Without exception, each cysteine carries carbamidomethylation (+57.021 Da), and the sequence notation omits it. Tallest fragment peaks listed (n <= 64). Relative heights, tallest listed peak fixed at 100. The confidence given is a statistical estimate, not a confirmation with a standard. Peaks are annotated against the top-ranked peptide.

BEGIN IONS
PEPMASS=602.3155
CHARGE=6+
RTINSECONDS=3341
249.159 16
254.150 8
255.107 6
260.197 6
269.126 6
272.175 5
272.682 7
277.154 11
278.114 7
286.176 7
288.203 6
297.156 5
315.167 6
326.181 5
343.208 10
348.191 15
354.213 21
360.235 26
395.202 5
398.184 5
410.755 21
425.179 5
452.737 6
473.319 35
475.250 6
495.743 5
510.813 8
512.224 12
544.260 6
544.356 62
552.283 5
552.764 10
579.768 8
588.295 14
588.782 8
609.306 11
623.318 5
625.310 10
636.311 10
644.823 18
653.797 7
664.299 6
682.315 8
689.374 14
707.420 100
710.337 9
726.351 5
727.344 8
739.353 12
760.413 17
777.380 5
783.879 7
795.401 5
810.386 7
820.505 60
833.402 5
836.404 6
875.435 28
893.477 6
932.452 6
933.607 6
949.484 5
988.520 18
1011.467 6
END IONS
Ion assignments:
* 360.235 = y3
* 473.319 = y4
* 544.356 = y5
* 272.682 = y5++
* 707.420 = y6
* 354.213 = y6++
* 820.505 = y7
* 410.755 = y7++
* 510.813 = y9++
* 682.315 = b7
* 795.401 = b8
* 932.452 = b9
* 552.283 = b10++
* 609.306 = b11++
* 644.823 = b12++
* 710.337 = b13++
* 783.879 = b14++
* 588.295 = b16+++
* 726.351 = b19+++
* 343.208 = y3-NH3
* 254.150 = b3-H2O
* 664.299 = b7-H2O
* 636.311 = b12-NH3++
* 249.159 = internal-IY-CO
* 277.154 = internal-IY
* 278.114 = internal-YN
* 297.156 = internal-NSI-H2O
* 315.167 = internal-NSI
* 348.191 = internal-IYA
* 395.202 = internal-HGSL
* 398.184 = internal-PHY
* 425.179 = internal-SAEH
* 512.224 = internal-PHYN
* 625.310 = internal-PHYNL
* 739.353 = internal-PHYNLN
Suggested sequence: LSAEHGSLHK[+43.0058]NAMFVPHYNLNANSIIYALKGR (prob. 90%)
Elemental formula: C161H250N48O45S | Theoretical neutral mass: 3607.8470 Da | Backbone bonds with an ion: 16 of 31

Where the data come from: Protease used: trypsin. Spectra were acquired by HCD fragmentation.